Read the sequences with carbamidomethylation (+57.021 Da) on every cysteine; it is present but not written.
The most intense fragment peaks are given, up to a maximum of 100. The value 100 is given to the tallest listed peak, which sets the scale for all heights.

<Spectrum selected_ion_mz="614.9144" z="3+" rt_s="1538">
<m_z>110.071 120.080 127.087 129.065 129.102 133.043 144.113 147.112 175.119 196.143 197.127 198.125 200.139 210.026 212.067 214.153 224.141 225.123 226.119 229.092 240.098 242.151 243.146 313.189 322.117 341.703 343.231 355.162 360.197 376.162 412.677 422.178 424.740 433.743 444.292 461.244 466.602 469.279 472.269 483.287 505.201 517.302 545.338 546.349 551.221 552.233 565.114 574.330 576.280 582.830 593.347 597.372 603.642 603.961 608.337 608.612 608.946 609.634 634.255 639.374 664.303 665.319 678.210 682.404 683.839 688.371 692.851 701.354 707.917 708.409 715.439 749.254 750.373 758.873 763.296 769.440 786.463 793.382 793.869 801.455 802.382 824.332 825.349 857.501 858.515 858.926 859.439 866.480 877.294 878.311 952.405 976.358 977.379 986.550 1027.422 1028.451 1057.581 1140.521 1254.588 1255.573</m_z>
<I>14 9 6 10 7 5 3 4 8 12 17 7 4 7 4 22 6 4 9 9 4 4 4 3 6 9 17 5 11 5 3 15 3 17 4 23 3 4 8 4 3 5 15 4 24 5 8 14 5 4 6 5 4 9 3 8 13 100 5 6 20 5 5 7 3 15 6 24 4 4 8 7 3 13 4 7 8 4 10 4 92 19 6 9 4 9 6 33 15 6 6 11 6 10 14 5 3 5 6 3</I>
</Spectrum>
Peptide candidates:
* NNFEEEQQCLESCR, good, 90%
Modified residues: only the fixed ones
Monoisotopic mass: 1841.7309 Da
Precursor error: -5.1 ppm
Matched intensity: 14%
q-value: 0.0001
Species: Homo sapiens
Measured neutral mass: 1841.721 Da
Fragment ions:
175.12  y1
422.18  y3
551.22  y4
664.30  y5
824.33  y6
412.68  y6^2
952.41  y7
229.09  b2
376.16  b3
505.20  b4
634.26  b5
763.30  b6
212.07  b2-NH3
120.08  imm. F
133.04  imm. C(cam)
Apparently also in the isolation window: QISDGEREELNLTANR (3+, m/z 615.64): b2 242.15, y3 360.20, y4 461.24, y5 574.33, y6 688.37, y7 801.46

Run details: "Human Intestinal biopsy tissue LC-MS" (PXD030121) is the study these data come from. Organism(s): Homo sapiens. Sample conditions: material: colon biopsy tissue; clinical group: severe ulcerative colitis; treatment: none (no infliximab history). Enzymatic digestion was performed using trypsin. How were the spectra acquired? On Orbitrap Exploris 480, using HCD.